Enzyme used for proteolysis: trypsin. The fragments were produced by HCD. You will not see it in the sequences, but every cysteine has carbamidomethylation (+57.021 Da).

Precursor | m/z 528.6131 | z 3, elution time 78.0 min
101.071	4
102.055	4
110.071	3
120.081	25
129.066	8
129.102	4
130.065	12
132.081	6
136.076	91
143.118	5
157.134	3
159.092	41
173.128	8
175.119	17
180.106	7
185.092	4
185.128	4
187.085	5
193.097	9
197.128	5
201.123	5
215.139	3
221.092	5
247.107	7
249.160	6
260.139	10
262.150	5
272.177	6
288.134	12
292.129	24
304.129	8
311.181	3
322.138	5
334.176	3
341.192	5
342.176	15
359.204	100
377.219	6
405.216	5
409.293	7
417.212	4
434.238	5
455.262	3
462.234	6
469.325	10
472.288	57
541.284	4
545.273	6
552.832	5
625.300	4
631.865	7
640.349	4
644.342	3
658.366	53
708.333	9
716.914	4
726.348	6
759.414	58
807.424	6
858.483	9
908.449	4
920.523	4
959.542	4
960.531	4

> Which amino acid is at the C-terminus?
Arginine [R].

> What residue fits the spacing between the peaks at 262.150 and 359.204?
With a residue mass of 97.053, proline (P) matches the gap of 97.054.

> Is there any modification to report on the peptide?
No reportable modification.

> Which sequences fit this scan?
{"AGYLGYTVTWLPSR": 0.99}

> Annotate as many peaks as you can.
y1 +R at 175.119 | y2 +S at 262.150 | y3 +P at 359.204 | y3^2 at 180.106 | y4 +L at 472.288 | y5 +W at 658.366 | y6 +T at 759.414 | y7 +V at 858.483 | b2 +AG at 129.066 | b3 +Y at 292.129 | b4 +L at 405.216 | b5 +G at 462.234 | b6 +Y at 625.300 | b7 +T at 726.348 | y3-18 at 341.192 | y3-17 at 342.176 | y4-17 at 455.262 | b7-18 at 708.333 | b9-18 at 908.449 | a2 at 101.071 | a4 at 377.219 | a5 at 434.238 | internal-TV-28 at 173.128 | internal-PS at 185.092 | internal-GY-28 at 193.097 | internal-TV at 201.123 | internal-GY at 221.092 | internal-TW-28 at 260.139 | internal-TW at 288.134 | internal-GYT-18 at 304.129 | internal-GYT at 322.138 | internal-GYL at 334.176 | immonium Y at 136.076 | immonium W at 159.092